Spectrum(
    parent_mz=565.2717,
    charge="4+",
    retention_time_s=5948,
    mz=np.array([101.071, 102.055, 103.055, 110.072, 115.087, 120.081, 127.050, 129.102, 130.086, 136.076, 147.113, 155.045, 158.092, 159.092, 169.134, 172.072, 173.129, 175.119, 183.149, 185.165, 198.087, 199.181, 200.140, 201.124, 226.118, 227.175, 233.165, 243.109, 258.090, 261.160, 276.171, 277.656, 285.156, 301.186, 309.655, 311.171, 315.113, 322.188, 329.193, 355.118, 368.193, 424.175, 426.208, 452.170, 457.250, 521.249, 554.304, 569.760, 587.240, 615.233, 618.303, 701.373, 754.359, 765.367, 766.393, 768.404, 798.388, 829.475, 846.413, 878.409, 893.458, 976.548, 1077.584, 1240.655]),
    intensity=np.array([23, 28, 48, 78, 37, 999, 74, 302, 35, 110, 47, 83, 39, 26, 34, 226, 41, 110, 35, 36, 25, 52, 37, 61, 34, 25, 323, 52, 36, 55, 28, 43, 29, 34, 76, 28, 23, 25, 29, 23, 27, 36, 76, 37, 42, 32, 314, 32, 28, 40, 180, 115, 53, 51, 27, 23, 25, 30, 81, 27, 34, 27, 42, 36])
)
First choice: FLGNAPC(+57.02)GHYTFKFPQAM(+15.99)R
Posterior probability: 90%
Alternative assignments: none
Modifications: carbamidomethylation on C7 and oxidation on M18
Molecular formula: C103H148N28O26S2
Theoretical neutral mass: 2257.0561 Da
Error: +0.7 ppm
Protein: Large ribosomal subunit protein mL46 (MRPL46, Q9H2W6)
Taxon: Homo sapiens
Neutral mass: 2257.058 Da
Residues the ladder does not order: F1-L2, G3-A5, P6-F12, Q16-M18
Ions assigned:
175.119 → y1
521.249 → y4
618.303 → y5
309.655 → y5 2+
765.367 → y6
893.458 → y7
878.409 → y14 2+
261.160 → b2
158.092 → y1-NH3
329.193 → y3-CH4SO
457.250 → y4-CH4SO
554.304 → y5-CH4SO
277.656 → y5-CH4SO 2+
701.373 → y6-CH4SO
1077.584 → y9-CH4SO
1240.655 → y10-CH4SO
846.413 → y14-CH4SO 2+
233.165 → a2
172.072 → internal-GN
226.118 → internal-PQ
243.109 → internal-GNA
258.090 → internal-PC(+57.02)
276.171 → internal-FK
285.156 → internal-LGN
315.113 → internal-PC(+57.02)G
355.118 → internal-C(+57.02)GH
452.170 → internal-PC(+57.02)GH
615.233 → internal-PC(+57.02)GHY
101.071 → immonium Q
110.072 → immonium H
120.081 → immonium F
136.076 → immonium Y

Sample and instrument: The sample under study is from Homo sapiens. Sample details: material: primary fibroblasts; treatment: untreated control; extract: cytoplasmic fraction; method: LC-MS/MS data-dependent, Q Exactive, label-free. The digestion used trypsin. Precursor fragmentation: HCD.